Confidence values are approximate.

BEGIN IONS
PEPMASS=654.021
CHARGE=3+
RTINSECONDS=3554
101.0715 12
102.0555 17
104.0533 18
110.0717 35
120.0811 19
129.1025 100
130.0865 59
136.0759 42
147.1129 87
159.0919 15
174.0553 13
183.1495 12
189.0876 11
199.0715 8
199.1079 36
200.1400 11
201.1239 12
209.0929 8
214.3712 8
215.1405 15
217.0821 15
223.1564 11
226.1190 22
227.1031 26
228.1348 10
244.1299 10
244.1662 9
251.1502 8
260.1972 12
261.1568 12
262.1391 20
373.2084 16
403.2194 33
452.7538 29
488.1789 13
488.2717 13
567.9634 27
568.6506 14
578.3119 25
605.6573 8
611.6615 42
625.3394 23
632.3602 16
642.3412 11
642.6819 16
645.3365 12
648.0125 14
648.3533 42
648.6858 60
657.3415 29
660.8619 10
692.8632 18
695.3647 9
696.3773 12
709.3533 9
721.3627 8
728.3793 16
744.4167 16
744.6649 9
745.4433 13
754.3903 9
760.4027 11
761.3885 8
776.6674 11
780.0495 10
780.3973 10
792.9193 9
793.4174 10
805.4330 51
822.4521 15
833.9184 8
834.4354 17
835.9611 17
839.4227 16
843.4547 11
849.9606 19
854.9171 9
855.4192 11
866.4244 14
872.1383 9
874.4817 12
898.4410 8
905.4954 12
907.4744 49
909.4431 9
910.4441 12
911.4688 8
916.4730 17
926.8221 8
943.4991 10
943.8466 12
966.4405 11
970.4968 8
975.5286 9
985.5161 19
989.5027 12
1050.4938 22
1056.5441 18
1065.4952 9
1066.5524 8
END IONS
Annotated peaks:
m/z 129.1025: y1-H2O
m/z 147.1129: y1
m/z 648.6858: p-NH3+++ 13C
m/z 130.0865: y1-NH3
m/z 805.4330: b7
m/z 907.4744: b16++
m/z 136.0759: imm. Y
m/z 648.3533: p-NH3+++
m/z 110.0717: imm. H
m/z 403.2194: b7++
m/z 452.7538: b8++
m/z 578.3119: y10++
m/z 262.1391: y2
m/z 985.5161: y8
m/z 849.9606: b15++
m/z 1056.5441: y9
m/z 822.4521: y7
m/z 648.0125: p-H2O+++
m/z 488.2717: b9++
m/z 793.4174: b14++
m/z 244.1299: y2-H2O
m/z 975.5286: b9
What it could be: {"SHRVPLDVAYARGYLDK": "90%"}
PTMs: none; Formula: C88H138N26O25; Monoisotopic mass: 1959.0326 Da; Protein match: Plectin (Plec, Q9QXS1); Neutral mass: 1959.041 Da

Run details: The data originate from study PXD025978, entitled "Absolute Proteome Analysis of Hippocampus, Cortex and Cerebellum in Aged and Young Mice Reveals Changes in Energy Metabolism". Sample from Mus musculus. The sample: strain: C57BL/10J; extract: SDS lysate, MED FASP LysC and trypsin digest. The digest was prepared with trypsin. Instrument: Q Exactive HF; fragmentation: HCD.